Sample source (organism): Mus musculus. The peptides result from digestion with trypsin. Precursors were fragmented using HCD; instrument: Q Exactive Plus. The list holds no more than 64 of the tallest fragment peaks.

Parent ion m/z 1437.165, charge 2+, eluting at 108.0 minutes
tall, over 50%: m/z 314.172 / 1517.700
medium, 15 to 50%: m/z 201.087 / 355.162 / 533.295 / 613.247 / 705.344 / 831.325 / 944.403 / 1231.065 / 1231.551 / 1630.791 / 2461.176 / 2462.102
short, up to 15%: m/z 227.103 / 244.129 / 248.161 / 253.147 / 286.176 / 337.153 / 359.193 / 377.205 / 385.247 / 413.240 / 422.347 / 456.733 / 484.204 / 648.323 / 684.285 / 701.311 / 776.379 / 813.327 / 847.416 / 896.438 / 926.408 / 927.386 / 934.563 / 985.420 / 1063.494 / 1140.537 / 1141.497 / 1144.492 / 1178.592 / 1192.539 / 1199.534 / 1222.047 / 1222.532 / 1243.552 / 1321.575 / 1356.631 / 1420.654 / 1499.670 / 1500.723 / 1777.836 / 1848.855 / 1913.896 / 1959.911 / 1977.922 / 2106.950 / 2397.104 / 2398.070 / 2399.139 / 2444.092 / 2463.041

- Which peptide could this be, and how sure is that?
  {"AELVPEQEEAM(+15.99)LPVEESEAAGDGVETK": "very likely, 90%"}

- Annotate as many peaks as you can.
  201.087 → b2
227.103 → internal PE
248.161 → y2
286.176 → a3
314.172 → b3
337.153 → internal PEQ-H2O
355.162 → internal PEQ
359.193 → y3-H2O
377.205 → y3
385.247 → a4
413.240 → b4
484.204 → internal PEQE
533.295 → y5
613.247 → internal PEQEE
648.323 → y6
684.285 → internal PEQEEA
705.344 → y7
776.379 → y8
847.416 → y9
896.438 → b8
1063.494 → y11
1192.539 → y12
1222.047 → y23-H2O++
1222.532 → y23-NH3++
1231.065 → y23++
1243.552 → b11
1321.575 → y13
1356.631 → b12
1420.654 → y14
1499.670 → y15-H2O
1517.700 → y15
1630.791 → y16
1777.836 → y17
1848.855 → y18
1913.896 → y19-CH4SO
1959.911 → y19-H2O
1977.922 → y19
2106.950 → y20
2397.104 → y23-CH4SO
2398.070 → b23
2444.092 → y23-NH3

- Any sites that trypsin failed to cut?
  No site was missed.

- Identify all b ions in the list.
  b2, b3, b4, b8, b11, b12 and b23.